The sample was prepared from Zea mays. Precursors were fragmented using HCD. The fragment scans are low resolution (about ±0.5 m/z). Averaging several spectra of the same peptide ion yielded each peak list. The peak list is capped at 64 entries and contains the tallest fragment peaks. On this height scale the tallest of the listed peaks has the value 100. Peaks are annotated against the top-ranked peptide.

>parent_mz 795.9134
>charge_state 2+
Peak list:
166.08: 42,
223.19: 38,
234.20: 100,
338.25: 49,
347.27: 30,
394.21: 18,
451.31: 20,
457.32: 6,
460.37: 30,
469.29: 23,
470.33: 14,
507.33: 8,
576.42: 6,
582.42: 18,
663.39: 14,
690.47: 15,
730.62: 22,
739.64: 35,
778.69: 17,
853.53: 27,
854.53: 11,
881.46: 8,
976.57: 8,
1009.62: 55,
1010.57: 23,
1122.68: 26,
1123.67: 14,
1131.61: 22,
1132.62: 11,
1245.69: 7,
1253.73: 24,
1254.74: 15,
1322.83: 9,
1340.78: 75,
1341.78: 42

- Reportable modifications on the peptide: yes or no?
  The answer is no.

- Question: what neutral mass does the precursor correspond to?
  It is 1589.812 Da, since (m/z − 1.00728) × 2 gives that value.

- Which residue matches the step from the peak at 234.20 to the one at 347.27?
  The separation is 113.07, consistent with leucine or isoleucine (L/I) at residue mass 113.08.

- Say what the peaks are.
  234.20 -> y2 | 347.27 -> y3 | 460.37 -> y4 | 690.47 -> y6 | 853.53 -> y7 | 1009.62 -> y9 | 1122.68 -> y10 | 1253.73 -> y11 | 1340.78 -> y12 | 739.64 -> y13(2+) | 338.25 -> b3 | 469.29 -> b4 | 582.42 -> b5 | 1131.61 -> b10 | 1322.83 -> y12-H2O | 730.62 -> y13-H2O(2+) | 451.31 -> b4-H2O | 223.19 -> a2 | 854.53 -> y7 M+1 | 1010.57 -> y9 M+1 | 1123.67 -> y10 M+1 | 1132.62 -> b10 M+1 | 1254.74 -> y11 M+1 | 1341.78 -> y12 M+1

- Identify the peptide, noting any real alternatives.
  LHSMLGVYDDILSK
Estimated probability: 0.99

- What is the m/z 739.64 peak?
  For m/z 739.64, the assignment is y13(2+): the last 13 residues (HSMLGVYDDILSK), charge 2+.